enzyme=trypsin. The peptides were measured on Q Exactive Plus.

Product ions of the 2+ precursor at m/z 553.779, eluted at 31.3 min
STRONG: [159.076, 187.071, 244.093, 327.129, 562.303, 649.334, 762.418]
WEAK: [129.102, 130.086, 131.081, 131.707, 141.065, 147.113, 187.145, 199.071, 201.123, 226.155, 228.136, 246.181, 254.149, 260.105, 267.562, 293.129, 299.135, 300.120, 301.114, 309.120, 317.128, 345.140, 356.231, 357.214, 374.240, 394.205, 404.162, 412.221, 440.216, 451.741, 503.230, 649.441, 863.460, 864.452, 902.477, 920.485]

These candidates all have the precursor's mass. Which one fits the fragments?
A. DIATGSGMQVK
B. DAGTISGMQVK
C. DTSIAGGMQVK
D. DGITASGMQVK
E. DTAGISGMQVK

B
Ion types: b and y; matched: 5 for A, 11 for B, 4 for C, 5 for D and 7 for E.

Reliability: 99%
Matched peaks:
129.10  y1-H2O
130.09  y1-NH3
147.11  y1
159.08  a2
187.07  b2
201.12  int(IS)
228.14  int(QV)
244.09  b3
246.18  y2
260.11  int(MQ)
317.13  int(GMQ)
327.13  b4-H2O
345.14  b4
356.23  y3-H2O
357.21  y3-NH3
374.24  y3
404.16  int(SGMQ)
440.22  b5-H2O
451.74  y9-H2O++
562.30  y5
649.33  y6
762.42  y7
863.46  y8
902.48  y9-H2O
920.49  y9